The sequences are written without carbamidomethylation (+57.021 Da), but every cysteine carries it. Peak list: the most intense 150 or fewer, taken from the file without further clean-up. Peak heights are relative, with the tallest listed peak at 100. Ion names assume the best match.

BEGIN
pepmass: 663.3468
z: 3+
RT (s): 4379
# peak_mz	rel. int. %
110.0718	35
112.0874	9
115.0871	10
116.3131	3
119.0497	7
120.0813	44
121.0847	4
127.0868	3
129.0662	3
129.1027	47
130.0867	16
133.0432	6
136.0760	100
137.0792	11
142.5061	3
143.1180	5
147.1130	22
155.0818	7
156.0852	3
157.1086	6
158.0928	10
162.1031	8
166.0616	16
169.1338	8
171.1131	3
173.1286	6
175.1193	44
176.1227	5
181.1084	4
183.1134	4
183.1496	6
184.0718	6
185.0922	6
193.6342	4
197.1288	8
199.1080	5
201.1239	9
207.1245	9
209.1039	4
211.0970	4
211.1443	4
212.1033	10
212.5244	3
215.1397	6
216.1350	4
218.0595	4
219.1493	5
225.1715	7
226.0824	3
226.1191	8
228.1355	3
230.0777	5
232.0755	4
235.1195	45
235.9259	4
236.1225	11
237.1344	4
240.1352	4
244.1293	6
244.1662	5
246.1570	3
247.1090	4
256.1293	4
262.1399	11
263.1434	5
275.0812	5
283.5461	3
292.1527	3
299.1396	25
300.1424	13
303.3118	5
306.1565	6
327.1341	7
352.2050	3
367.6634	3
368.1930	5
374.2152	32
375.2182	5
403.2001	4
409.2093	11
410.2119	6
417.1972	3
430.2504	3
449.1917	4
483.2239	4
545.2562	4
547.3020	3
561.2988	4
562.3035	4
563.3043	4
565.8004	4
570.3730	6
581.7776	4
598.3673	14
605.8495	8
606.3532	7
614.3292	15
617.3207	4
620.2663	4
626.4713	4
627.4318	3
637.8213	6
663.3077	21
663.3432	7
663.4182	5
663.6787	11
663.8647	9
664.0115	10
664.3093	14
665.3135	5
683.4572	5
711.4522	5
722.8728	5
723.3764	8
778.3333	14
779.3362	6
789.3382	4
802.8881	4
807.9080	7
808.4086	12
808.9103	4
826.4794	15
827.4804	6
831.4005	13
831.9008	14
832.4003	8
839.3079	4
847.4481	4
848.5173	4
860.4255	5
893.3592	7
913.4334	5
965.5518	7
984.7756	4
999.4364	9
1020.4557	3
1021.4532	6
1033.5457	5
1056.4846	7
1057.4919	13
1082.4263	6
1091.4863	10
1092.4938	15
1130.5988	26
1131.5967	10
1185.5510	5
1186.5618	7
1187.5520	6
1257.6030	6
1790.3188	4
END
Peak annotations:
* 112.0874 = imm(R-NH3)
* 127.0868 = b2-NH3^2+
* 157.1086 = y1-H2O
* 158.0928 = y1-NH3
* 175.1193 = y1
* 176.1227 = y1 isotope
* 246.1570 = y2
* 374.2152 = y3
* 375.2182 = y3 isotope
* 570.3730 = a6
* 581.7776 = y10^2+
* 598.3673 = b6
* 605.8495 = b11^2+
* 606.3532 = b11^2+ isotope
* 663.3432 = parent^3+
* 663.6787 = parent^3+ isotope
* 664.0115 = parent^3+ 2nd isotope
* 683.4572 = a7
* 711.4522 = b7
* 778.3333 = y7
* 779.3362 = y7 isotope
* 807.9080 = b15^2+
* 808.4086 = b15^2+ isotope
* 808.9103 = b15^2+ 2nd isotope
* 826.4794 = b8
* 827.4804 = b8 isotope
* 893.3592 = y8
* 965.5518 = b9-NH3
Rank 1: RLTGGLLDRLDDSSDQAR, high, 90%
Elemental formula: C80H138N28O31
Monoisotopic mass: 1987.0083 Da
Precursor error: +5.2 ppm
Bond coverage: 8 of 17

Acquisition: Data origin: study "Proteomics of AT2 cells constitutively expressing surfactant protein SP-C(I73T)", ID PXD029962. The sample is from Mus musculus. Sample details: strain: C57BL/6J; material: isolated lung alveolar type 2 cells; genotype: Sftpc I73T knock-in (I73T/CreERT). The protease here was trypsin. Fragmentation: HCD; instrument: Q Exactive HF.